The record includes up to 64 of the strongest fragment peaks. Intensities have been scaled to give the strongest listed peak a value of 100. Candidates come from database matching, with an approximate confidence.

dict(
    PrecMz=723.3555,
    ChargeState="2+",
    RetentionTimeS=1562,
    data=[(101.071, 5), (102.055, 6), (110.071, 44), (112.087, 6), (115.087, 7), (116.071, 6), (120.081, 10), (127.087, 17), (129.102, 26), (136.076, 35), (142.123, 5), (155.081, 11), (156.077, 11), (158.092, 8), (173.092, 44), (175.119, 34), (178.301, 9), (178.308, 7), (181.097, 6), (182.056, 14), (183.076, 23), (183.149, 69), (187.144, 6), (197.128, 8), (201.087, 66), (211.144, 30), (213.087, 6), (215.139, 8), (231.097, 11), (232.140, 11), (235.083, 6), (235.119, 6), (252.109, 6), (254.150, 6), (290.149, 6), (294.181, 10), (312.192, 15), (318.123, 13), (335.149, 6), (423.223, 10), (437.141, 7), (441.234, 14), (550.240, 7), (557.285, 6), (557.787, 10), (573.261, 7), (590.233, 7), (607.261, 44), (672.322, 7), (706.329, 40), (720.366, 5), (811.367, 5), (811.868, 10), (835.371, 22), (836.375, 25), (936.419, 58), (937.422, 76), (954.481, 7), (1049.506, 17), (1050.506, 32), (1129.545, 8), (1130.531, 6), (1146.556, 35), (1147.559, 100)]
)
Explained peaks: 175.12 [y1 +R], 335.15 [y2 +C[+57.0215]], 550.24 [y4 +SQ], 607.26 [y5 +G], 706.33 [y6 +V], 835.37 [y7 +E], 936.42 [y8 +T], 1049.51 [y9 +L], 1146.56 [y10 +P], 201.09 [b2 +EA], 158.09 [y1-NH3], 318.12 [y2-NH3], 590.23 [y5-NH3], 183.08 [b2-H2O], 102.06 [a1], 173.09 [a2], 294.18 [int(PLT-H2O)], 312.19 [int(PLT)], 441.23 [int(PLTE)], 101.07 [imm(Q)], 112.09 [imm(R-NH3)]
Peptide: EAVPLTEVGSQC[+57.0215]R (confidence 99%)
Modified residues: carbamidomethylation on C12 | Elemental formula: C59H100N18O22S | Mass error: -1.1 ppm | Explained intensity: 40% | Precursor neutral mass: 1444.696 Da

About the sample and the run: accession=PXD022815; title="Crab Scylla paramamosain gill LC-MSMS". Source organism: Scylla paramamosain. Enzyme: trypsin. MS2 spectra: HCD, acquired on Orbitrap Fusion Lumos.